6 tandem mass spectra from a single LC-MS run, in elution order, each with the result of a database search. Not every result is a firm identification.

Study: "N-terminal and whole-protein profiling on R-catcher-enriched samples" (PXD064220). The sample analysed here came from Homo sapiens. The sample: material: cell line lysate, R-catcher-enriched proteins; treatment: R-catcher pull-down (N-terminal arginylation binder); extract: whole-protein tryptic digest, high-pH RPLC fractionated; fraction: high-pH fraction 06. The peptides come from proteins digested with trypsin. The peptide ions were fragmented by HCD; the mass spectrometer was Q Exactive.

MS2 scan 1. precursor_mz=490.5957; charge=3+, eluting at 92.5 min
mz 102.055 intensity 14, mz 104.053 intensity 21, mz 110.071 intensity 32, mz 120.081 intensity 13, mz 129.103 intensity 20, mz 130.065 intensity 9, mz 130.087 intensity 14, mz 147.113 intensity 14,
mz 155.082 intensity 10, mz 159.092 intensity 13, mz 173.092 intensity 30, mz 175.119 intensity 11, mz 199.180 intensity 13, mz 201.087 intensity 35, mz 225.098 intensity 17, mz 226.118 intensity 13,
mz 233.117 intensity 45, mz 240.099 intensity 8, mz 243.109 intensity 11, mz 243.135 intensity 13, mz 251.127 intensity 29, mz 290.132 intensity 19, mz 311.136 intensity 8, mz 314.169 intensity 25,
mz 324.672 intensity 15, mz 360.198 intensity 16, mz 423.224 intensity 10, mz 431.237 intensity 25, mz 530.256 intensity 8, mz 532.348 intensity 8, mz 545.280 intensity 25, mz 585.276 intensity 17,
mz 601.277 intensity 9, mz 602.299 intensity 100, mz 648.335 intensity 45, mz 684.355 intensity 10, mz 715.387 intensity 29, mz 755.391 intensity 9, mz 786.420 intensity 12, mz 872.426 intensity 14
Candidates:
#1 AELLEQALGNAQGR (99%)
Bond coverage: 9 of 13
Precursor neutral mass: 1468.765 Da
Explained peaks: 175.119 y1, 360.198 y3, 431.237 y4, 545.280 y5, 602.299 y6, 715.387 y7, 786.420 y8, 201.087 b2, 314.169 b3, 684.355 b6, 755.391 b7, 585.276 y6-NH3, 173.092 a2, 243.109 int. GNA, 243.135 int. EL, 102.055 Imm-E

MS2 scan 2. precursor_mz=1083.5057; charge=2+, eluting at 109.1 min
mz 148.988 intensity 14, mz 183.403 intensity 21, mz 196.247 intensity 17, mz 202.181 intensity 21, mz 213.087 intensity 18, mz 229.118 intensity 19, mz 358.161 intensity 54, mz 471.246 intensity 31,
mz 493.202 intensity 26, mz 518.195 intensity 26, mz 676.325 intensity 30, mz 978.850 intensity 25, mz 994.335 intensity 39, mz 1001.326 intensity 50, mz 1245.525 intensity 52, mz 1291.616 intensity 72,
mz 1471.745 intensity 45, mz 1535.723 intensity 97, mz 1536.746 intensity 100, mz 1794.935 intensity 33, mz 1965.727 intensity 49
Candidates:
#1 VEELC(+57.02)PFPLDSLQQEM(+15.99)SK (90%)
Bond coverage: 5 of 17
Precursor neutral mass: 2164.997 Da
Explained peaks: 1291.616 y11, 1535.723 y13, 229.118 b2, 358.161 b3, 471.246 b4, 493.202 y4-NH3, 1471.745 y13-CH4SO

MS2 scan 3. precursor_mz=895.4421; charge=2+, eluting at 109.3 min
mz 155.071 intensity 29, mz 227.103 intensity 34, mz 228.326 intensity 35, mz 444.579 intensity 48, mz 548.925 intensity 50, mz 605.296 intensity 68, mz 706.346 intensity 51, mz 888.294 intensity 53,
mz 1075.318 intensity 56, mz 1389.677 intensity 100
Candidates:
#1 IGETPELC(+57.02)ALTGPFER (60%)
Precursor neutral mass: 1788.870 Da
Explained peaks: 605.296 y5, 706.346 y6, 1389.677 y12, 227.103 int. PE

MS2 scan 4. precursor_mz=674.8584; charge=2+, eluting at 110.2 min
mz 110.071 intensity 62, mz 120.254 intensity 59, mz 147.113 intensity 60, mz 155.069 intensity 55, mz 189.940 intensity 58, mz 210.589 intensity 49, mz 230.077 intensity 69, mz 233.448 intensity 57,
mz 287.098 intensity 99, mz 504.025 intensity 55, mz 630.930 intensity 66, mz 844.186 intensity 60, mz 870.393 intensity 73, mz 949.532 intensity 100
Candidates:
#1 DNGINLVDYVVK (90%)
Bond coverage: 4 of 11
Precursor neutral mass: 1347.702 Da
Explained peaks: 147.113 y1, 949.532 y8, 230.077 b2, 287.098 b3

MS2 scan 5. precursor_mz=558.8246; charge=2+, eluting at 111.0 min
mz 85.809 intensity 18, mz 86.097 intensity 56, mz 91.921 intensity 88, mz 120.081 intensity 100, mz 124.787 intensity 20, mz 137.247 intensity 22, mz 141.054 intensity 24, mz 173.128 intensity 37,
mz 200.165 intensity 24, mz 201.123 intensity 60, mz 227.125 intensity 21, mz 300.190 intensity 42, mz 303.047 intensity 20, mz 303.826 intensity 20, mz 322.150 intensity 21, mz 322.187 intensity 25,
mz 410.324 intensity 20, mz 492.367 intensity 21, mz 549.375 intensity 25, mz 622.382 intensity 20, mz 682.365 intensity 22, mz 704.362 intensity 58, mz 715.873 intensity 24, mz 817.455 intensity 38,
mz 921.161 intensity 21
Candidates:
#1 SLVIGPLDFR (90%)
Bond coverage: 4 of 9
Precursor neutral mass: 1115.635 Da
Explained peaks: 322.187 y2, 704.362 y6, 817.455 y7, 201.123 b2, 300.190 b3, 173.128 a2, 86.097 Imm-L/I, 120.081 Imm-F

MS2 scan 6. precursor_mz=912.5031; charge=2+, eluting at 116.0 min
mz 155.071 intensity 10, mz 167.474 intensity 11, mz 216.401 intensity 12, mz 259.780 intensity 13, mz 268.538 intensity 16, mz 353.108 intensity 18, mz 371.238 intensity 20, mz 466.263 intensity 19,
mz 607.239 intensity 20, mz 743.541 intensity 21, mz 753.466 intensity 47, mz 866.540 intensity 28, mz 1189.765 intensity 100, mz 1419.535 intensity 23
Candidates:
#1 EDSGM(+15.99)VPLIIPVSVPVR (90%)
Bond coverage: 4 of 16
Precursor neutral mass: 1822.992 Da
Explained peaks: 371.238 y3, 753.466 y7, 866.540 y8, 1189.765 y11